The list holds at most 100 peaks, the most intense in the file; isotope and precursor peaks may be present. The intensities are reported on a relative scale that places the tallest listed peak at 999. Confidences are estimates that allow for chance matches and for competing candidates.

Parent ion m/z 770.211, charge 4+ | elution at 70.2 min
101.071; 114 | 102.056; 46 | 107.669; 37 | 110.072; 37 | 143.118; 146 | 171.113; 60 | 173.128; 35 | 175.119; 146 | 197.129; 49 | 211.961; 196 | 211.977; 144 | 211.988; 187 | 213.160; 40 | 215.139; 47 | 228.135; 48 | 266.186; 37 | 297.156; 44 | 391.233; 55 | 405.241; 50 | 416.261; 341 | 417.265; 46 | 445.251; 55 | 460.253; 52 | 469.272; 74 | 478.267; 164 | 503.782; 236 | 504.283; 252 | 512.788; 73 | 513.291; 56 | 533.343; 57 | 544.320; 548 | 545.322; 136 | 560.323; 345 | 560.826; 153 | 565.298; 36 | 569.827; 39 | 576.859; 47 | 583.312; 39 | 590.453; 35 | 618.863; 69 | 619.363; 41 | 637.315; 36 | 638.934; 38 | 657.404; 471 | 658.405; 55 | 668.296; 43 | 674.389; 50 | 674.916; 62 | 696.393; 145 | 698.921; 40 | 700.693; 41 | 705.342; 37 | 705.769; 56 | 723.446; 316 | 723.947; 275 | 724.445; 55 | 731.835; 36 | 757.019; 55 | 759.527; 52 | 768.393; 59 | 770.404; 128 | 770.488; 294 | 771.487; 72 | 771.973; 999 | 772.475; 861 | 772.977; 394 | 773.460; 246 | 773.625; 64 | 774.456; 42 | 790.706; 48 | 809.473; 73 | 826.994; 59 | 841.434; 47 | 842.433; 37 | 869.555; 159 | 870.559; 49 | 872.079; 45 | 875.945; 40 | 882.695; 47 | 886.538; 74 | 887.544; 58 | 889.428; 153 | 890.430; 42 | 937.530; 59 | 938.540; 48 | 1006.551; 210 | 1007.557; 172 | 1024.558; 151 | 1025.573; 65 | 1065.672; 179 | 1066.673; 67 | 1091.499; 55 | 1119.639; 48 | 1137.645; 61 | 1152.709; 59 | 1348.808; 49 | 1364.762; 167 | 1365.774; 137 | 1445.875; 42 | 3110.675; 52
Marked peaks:
y1 175.119
y4 416.261
y5 544.320
y6 657.404
y8 869.555
y10 1065.672
y10^2+ 533.343
y11 1152.709
y11^2+ 576.859
y13^2+ 674.916
y14 1445.875
y14^2+ 723.446
y15^2+ 771.973
b2 171.113
y16-H2O^2+ 826.994
a2 143.118
VP internal 197.129
VL internal 213.160
VQ internal 228.135
PPPV internal 391.233
PPPVS internal 478.267
PPSTTV internal 583.312
imm. Q 101.071
y4 isotope 417.265
y5 isotope 545.322
y6 isotope 658.405
y14^2+ isotope 723.947
y14^2+ 2nd isotope 724.445
y15^2+ isotope 772.475
y15^2+ 2nd isotope 772.977
y8 isotope 870.559
y10 isotope 1066.673
Candidates: {"AVPPSTTVLLQSLVQPPPVSPVVLIQGAIR picked at isotope +1": 0.90}
Molecular formula: C142H242N36O39; Calculated mass: 3075.8060 Da; From protein: Cyclic AMP-dependent transcription factor ATF-6 beta (ATF6B, Q99941); Stretches of unproven order: A1-V2, P3-Q15, P18-V19, P21-V22, V23-L24, G27-I29

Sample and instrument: Sample organism: Homo sapiens. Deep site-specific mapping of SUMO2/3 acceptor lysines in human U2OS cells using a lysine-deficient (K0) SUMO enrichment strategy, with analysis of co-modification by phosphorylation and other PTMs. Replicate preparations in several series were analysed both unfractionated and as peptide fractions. Experimental condition: strain: U2OS; material: cells; method: Q Exactive HF; fraction: F6. The proteins had been digested by trypsin. The peptide ions were fragmented by HCD.